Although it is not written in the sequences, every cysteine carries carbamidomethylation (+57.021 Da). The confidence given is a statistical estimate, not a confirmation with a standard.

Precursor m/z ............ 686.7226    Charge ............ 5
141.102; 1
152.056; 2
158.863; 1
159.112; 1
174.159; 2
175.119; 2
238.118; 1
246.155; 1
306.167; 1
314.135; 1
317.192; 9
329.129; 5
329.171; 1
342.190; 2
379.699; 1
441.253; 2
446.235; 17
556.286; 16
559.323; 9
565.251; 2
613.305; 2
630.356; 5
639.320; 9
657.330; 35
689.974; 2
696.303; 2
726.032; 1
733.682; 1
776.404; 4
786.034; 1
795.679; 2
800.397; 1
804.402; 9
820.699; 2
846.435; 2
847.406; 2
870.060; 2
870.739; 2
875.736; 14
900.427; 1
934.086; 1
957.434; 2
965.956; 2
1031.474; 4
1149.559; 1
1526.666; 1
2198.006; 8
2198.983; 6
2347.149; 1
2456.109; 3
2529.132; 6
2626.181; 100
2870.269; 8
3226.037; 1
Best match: RANVDTFPACVHMMSN[Deamidated]EREHLSSEALEAAR (80%) / something else (20%)
Assignments:
141.102; 1 n/a
152.056; 2 n/a
158.863; 1 n/a
159.112; 1 n/a
174.159; 2 n/a
175.119; 2 y1
238.118; 1 n/a
246.155; 1 y2
306.167; 1 n/a
314.135; 1 n/a
317.192; 9 y3
329.129; 5 int PAC
329.171; 1 b6 2+
342.190; 2 b3
379.699; 1 n/a
441.253; 2 b4
446.235; 17 y4
556.286; 16 b5
559.323; 9 y5
565.251; 2 n/a
613.305; 2 n/a
630.356; 5 y6
639.320; 9 b6-H2O
657.330; 35 b6
689.974; 2 n/a
696.303; 2 n/a
726.032; 1 n/a
733.682; 1 y19 3+
776.404; 4 a7
786.034; 1 n/a
795.679; 2 n/a
800.397; 1 n/a
804.402; 9 b7
820.699; 2 n/a
846.435; 2 y8
847.406; 2 n/a
870.060; 2 n/a
870.739; 2 n/a
875.736; 14 n/a
900.427; 1 y16 2+
934.086; 1 b24 3+
957.434; 2 y17-NH3 2+
965.956; 2 y17 2+
1031.474; 4 y18 2+
1149.559; 1 n/a
1526.666; 1 n/a
2198.006; 8 n/a
2198.983; 6 y19
2347.149; 1 n/a
2456.109; 3 n/a
2529.132; 6 y22
2626.181; 100 y23
2870.269; 8 n/a
3226.037; 1 n/a

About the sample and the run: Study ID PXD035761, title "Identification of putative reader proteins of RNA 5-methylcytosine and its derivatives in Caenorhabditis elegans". Source species: Caenorhabditis elegans. Experimental condition: material: whole worm lysate, RNA bait pulldown; time: gravid adult; medium: NGM plates with E. coli HB101. Proteolytic enzyme: trypsin. Mass spectrometer: Q Exactive. Processing: isotope clusters collapsed and converted to charge 1; other peaks left as measured.